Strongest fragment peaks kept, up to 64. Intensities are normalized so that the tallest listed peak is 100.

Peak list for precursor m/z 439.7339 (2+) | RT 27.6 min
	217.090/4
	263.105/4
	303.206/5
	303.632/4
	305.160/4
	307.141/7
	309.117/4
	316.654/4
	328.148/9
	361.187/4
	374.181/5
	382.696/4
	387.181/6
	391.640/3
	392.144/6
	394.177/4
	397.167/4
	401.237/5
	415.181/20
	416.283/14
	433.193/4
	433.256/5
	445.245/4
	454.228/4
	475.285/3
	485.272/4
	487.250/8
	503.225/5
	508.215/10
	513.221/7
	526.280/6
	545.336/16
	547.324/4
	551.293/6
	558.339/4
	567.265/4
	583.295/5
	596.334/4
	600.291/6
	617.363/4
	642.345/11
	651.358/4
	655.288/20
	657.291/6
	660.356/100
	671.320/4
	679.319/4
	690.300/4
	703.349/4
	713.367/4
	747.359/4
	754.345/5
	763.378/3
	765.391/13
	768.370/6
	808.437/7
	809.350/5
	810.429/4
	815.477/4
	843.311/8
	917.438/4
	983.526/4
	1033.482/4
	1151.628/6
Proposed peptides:
1. AFDELGVK	0.99
Precursor error: -1.5 ppm
Bond coverage: 4 of 7
Order not fixed by the main ion series: A1-F2, G6-K8
Peaks accounted for: {"660.36": "y6", "415.18": "internal DELG", "545.34": "y5", "416.28": "y4", "642.35": "y6-18", "392.14": "internal FDE", "303.21": "y3"}

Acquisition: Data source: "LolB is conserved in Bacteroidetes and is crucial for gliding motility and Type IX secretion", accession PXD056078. Organism: Flavobacterium johnsoniae. Proteolytic enzyme: trypsin. Mass spectrometer: timsTOF Pro.